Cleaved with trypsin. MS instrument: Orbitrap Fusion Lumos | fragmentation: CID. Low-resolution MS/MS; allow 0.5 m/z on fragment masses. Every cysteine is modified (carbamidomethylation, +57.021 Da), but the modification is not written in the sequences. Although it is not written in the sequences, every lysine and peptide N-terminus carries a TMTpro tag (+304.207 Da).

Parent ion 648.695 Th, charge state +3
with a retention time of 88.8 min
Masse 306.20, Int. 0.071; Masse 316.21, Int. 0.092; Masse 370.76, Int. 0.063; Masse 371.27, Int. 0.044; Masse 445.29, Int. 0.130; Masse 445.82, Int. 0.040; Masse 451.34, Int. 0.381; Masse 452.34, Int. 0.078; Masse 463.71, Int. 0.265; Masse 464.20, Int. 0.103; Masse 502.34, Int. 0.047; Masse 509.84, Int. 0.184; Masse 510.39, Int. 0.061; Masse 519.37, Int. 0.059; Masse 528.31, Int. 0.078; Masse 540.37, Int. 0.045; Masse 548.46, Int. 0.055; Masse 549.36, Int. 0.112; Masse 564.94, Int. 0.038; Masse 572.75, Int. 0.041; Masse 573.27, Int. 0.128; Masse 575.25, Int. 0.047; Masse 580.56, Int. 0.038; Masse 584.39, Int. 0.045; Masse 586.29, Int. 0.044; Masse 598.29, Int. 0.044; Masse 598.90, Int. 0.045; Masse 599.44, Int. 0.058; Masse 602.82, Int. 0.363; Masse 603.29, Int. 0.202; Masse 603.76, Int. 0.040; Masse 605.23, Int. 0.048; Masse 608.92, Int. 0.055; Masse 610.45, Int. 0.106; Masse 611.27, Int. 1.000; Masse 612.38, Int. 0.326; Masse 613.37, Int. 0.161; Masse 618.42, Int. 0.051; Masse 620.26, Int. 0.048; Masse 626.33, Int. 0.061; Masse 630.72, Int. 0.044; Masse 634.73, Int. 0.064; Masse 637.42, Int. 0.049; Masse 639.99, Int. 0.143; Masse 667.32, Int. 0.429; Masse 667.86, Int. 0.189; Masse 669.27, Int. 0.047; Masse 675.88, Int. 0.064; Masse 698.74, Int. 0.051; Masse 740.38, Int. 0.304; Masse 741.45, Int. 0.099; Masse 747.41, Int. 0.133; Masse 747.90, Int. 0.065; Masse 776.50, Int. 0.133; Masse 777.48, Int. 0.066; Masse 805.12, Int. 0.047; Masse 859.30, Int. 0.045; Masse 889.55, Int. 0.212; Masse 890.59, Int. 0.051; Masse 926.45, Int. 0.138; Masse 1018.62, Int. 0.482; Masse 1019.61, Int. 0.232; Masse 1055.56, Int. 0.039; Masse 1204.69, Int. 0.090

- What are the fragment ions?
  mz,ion
451.34,y1
611.27,y2
306.20,y2++
740.38,y3
370.76,y3++
926.45,y4
463.71,y4++
1055.56,y5
528.31,y5++
519.37,b2
776.50,b5
889.55,b6
445.29,b6++
1018.62,b7
509.84,b7++
1204.69,b8
602.82,b8++
667.32,b9++
747.41,b10++
452.34,y1 iso1
612.38,y2 iso1
741.45,y3 iso1
777.48,b5 iso1
890.59,b6 iso1
1019.61,b7 iso1

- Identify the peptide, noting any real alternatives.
  * TLSGLLEWECK (almost certain, 99%)

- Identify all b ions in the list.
  b2, b5, b6, b7, b8, b9 and b10.

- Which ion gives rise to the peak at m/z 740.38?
  The signal at m/z 740.38 is annotated y3: the last 3 residues (ECK), charge 1+.

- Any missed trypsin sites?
  Zero.